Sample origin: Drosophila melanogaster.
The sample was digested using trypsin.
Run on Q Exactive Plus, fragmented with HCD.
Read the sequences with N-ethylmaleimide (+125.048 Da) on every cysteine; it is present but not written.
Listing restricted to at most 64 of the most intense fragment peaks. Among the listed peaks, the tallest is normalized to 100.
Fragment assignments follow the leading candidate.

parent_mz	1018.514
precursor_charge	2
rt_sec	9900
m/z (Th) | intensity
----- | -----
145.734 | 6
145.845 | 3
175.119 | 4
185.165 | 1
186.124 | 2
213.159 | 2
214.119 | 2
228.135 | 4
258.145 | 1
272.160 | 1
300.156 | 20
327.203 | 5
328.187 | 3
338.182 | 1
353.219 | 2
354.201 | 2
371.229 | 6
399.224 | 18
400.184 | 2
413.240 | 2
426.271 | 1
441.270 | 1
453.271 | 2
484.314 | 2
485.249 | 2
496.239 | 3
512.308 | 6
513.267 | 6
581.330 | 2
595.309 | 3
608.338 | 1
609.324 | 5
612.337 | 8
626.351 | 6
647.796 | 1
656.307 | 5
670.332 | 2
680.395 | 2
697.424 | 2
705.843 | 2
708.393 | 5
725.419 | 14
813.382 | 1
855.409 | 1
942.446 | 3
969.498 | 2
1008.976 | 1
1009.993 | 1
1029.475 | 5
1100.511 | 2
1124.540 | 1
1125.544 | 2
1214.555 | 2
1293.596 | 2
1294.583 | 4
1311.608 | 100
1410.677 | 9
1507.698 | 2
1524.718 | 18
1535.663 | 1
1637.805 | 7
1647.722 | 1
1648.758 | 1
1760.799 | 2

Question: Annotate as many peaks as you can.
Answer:
175.119  y1 +R
338.182  y2 +Y
485.249  y3 +F
670.332  y5 +NA
855.409  y7 +NA
942.446  y8 +S
1029.475  y9 +S
1100.511  y10 +A
1214.555  y11 +N
1311.608  y12 +P
656.307  y12^2
1410.677  y13 +V
705.843  y13^2
1524.718  y14 +N
1637.805  y15 +I
300.156  b3 +ADL
399.224  b4 +V
512.308  b5 +I
626.351  b6 +N
725.419  b7 +V
1293.596  y12-H2O
1294.583  y12-NH3
647.796  y12-NH3^2
1507.698  y14-NH3
608.338  b6-H2O
609.324  b6-NH3
708.393  b7-NH3
272.160  a3
371.229  a4
484.314  a5
697.424  a7
1009.993  p-NH3^2
185.165  internal-LV-CO
186.124  internal-NV-CO
213.159  internal-LV
214.119  internal-NV
228.135  internal-IN
327.203  internal-VIN
328.187  internal-DLV
426.271  internal-VINV
441.270  internal-DLVI

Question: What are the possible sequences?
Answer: ADLVINVPNASSNANAFYR
Conf.: secure
Lower-ranked matches: none

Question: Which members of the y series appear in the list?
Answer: y1, y2, y3, y5, y7, y8, y9, y10, y11, y12, y13, y14 and y15.